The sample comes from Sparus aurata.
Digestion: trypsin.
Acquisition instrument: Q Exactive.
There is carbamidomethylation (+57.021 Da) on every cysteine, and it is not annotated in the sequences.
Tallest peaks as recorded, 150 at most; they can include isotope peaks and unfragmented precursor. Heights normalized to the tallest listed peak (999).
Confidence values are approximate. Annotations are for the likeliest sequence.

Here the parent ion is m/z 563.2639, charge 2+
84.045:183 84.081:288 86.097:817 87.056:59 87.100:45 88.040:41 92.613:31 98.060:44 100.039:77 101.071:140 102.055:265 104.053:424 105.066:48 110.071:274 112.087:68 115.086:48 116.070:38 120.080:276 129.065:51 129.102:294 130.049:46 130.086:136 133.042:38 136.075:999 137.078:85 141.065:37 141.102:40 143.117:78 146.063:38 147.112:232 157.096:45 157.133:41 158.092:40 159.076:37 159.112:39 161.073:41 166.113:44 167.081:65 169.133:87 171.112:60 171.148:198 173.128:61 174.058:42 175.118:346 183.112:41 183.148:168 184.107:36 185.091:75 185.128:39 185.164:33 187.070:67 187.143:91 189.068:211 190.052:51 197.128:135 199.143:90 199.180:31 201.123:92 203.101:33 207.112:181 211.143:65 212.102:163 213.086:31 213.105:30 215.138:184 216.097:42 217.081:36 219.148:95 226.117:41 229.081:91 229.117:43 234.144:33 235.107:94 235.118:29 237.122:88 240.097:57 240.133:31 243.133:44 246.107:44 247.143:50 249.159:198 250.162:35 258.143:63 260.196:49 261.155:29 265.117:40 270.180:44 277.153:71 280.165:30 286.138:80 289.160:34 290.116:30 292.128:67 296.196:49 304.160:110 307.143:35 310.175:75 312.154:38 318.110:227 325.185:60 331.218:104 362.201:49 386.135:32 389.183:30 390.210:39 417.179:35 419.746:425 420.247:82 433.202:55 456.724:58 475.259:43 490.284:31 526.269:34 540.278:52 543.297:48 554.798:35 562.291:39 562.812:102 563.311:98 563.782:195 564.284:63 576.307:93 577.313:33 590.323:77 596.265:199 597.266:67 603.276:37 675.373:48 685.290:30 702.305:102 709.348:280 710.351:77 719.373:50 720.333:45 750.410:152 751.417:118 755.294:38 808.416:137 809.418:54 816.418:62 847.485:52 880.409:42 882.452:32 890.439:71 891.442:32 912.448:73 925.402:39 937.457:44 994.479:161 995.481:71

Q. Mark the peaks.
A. Imm-E-H2O at 84.05 | Imm-L/I at 86.10 | Imm-L/I isotope at 87.10 | Imm-E at 102.06 | Imm-M at 104.05 | Imm-R-NH3 at 112.09 | Imm-Y at 136.08 | Imm-Y isotope at 137.08 | y1-NH3+ at 158.09 | a2+ at 161.07 | y1+ at 175.12 | b2+ at 189.07 | internal GEV at 286.14 | a3+ at 290.12 | y2+ at 304.16 | b3+ at 318.11 | a4+ at 389.18 | b4+ at 417.18 | y3+ at 433.20 | y4+ at 596.27 | y4+ isotope at 597.27 | y5+ at 709.35 | y5+ isotope at 710.35 | y6+ at 808.42 | y6+ isotope at 809.42 | y7+ at 937.46 | y8+ at 994.48 | y8+ isotope at 995.48

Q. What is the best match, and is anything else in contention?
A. MGEVLYEER - firm, 99%

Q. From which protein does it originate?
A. Heme-binding protein soul4 (soul4, A0A671TFH8), residues 81 to 89.

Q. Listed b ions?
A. b2, b3 and b4.

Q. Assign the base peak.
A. That peak, m/z 136.075, is Imm-Y: the immonium ion of tyrosine.

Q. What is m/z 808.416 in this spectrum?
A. It is y6+ at m/z 808.416: the last 6 residues (VLYEER), charge 1+.